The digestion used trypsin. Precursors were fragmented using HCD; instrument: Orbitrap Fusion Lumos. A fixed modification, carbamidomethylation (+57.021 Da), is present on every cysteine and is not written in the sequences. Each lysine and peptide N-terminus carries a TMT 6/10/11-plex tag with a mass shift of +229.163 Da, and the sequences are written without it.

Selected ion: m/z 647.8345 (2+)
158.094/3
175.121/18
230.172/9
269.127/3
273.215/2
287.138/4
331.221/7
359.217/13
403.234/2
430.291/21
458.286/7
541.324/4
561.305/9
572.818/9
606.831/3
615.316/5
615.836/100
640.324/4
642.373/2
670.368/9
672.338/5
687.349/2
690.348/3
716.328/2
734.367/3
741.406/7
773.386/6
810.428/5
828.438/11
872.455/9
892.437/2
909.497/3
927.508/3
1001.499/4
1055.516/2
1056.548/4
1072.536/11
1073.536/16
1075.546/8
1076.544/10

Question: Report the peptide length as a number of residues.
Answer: Residues: 9.

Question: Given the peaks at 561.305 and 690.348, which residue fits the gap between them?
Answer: Subtraction gives 129.043, which matches the residue mass of glutamate (E) (129.043).

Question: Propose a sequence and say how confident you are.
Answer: EVM[+15.9949]EASVER (confidence 99%)

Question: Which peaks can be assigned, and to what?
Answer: 615.836 -> p-CH4SO²⁺, 430.291 -> a2, 175.121 -> y1, 359.217 -> b1, 828.438 -> b6-CH4SO, 670.368 -> b4-CH4SO, 872.455 -> y8-CH4SO, 561.305 -> y5, 230.172 -> intact tag, 331.221 -> a1, 458.286 -> b2, 741.406 -> b5-CH4SO, 773.386 -> y7-CH4SO, 672.338 -> y6-H2O, 541.324 -> b3-CH4SO, 287.138 -> y2-NH3, 1056.548 -> b8-CH4SO, 690.348 -> y6, 158.094 -> y1-NH3, 734.367 -> b4, 927.508 -> b7-CH4SO, 892.437 -> b6, 403.234 -> y3

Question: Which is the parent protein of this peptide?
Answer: Chorismate synthase (aroC, B8FQ92), residues 323 to 331.

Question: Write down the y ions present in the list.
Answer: y1, y3, y5 and y6.